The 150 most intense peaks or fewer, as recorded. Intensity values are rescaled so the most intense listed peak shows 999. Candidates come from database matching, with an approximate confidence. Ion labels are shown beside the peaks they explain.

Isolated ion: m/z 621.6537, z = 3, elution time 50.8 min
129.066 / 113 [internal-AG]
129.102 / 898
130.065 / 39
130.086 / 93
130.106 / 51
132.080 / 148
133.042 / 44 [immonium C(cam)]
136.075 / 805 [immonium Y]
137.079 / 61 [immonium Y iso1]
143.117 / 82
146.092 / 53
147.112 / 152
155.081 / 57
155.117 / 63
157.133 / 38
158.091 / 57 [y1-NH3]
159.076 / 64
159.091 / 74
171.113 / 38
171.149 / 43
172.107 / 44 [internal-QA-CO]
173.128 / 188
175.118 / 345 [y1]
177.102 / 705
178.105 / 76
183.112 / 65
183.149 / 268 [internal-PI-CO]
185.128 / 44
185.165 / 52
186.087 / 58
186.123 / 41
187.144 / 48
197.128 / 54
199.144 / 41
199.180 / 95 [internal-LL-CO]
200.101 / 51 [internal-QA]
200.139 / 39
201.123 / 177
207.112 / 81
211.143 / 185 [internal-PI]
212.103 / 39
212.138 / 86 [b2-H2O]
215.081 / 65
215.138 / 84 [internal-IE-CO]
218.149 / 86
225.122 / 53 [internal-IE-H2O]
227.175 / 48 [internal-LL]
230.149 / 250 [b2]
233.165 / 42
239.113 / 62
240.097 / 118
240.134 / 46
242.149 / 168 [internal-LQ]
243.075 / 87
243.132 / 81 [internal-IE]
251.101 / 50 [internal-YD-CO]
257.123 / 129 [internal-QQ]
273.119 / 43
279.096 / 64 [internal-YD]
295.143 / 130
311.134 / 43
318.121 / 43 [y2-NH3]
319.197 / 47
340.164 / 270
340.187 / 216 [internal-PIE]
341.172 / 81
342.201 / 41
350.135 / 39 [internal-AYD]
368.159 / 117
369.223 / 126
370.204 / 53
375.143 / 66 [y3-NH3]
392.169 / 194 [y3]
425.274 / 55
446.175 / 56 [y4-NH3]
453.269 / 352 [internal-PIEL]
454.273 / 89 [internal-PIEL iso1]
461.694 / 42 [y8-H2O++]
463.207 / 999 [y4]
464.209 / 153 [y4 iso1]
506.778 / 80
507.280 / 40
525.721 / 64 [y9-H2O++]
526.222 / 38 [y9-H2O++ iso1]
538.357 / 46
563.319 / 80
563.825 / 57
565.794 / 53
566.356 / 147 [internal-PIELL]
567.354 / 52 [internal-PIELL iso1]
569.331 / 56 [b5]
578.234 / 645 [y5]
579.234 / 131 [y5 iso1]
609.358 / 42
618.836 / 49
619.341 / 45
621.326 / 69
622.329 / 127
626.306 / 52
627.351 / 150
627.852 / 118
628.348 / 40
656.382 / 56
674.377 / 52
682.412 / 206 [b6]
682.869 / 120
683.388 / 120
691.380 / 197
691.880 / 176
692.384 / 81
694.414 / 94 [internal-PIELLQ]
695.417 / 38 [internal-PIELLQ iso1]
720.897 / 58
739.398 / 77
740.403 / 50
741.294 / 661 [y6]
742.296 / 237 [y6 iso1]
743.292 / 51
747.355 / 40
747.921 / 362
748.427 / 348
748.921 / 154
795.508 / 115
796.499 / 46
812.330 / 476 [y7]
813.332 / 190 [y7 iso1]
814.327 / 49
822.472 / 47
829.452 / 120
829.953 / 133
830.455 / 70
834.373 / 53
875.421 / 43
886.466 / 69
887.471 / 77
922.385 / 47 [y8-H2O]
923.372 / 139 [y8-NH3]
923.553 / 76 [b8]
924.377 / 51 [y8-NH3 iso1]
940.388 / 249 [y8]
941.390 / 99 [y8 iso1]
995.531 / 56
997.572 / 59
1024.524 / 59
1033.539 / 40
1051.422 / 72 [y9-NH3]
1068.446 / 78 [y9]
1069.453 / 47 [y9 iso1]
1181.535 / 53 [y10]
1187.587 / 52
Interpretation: TKPIELLQQAYDAGC(cam)R
Posterior probability: 99%
Modifications: carbamidomethylation on C15
Chemical formula: C80H131N23O26S
Calculated monoisotopic mass: 1861.9356 Da
Mass error: +2.0 ppm
Explained intensity: 50%

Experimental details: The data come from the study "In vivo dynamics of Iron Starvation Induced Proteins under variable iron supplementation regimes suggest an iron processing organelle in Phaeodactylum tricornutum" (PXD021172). Sampled organism(s): Phaeodactylum tricornutum. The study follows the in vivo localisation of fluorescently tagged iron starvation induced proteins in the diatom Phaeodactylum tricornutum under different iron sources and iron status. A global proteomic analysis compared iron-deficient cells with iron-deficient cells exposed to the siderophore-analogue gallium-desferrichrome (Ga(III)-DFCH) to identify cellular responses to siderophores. Experimental condition: material: cells. Protease used: trypsin. Instrument used: Q Exactive Plus.